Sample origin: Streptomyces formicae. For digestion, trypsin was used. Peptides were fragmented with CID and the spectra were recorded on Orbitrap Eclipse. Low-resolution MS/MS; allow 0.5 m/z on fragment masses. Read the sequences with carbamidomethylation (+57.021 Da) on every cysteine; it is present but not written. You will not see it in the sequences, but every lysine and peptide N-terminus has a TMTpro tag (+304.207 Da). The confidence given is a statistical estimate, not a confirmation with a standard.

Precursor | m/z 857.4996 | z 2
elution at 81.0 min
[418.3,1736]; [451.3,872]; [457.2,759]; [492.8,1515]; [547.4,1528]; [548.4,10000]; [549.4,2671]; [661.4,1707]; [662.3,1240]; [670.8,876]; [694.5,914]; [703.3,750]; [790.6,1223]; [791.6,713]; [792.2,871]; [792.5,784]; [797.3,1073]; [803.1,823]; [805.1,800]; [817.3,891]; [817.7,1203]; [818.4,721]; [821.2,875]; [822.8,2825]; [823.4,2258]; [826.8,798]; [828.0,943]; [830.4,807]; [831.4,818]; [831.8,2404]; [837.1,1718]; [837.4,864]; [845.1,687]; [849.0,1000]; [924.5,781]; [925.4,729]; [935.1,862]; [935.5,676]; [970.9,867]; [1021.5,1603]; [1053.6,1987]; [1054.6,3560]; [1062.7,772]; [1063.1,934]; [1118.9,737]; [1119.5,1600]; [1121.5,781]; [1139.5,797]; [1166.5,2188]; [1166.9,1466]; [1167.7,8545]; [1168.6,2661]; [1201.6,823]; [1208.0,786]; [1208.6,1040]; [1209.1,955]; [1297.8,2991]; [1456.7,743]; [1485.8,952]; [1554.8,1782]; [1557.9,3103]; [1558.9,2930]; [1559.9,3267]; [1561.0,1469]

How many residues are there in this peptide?
It contains 9 residues.

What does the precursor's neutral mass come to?
Evaluating 2 × (m/z − 1.00728) gives 1712.985 Da.

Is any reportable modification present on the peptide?
No reportable modification.

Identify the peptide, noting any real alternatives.
IEFTEELPK (confidence 0.99)

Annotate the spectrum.
548.4: y2, 1167.7: y7, 549.4: y2 isotope, 1168.6: y7 isotope, 1166.5: b7, 1053.6: b6, 418.3: b1, 661.4: y3, 547.4: b2, 790.6: y4, 694.5: b3, 451.3: y1, 924.5: b5, 791.6: y4 isotope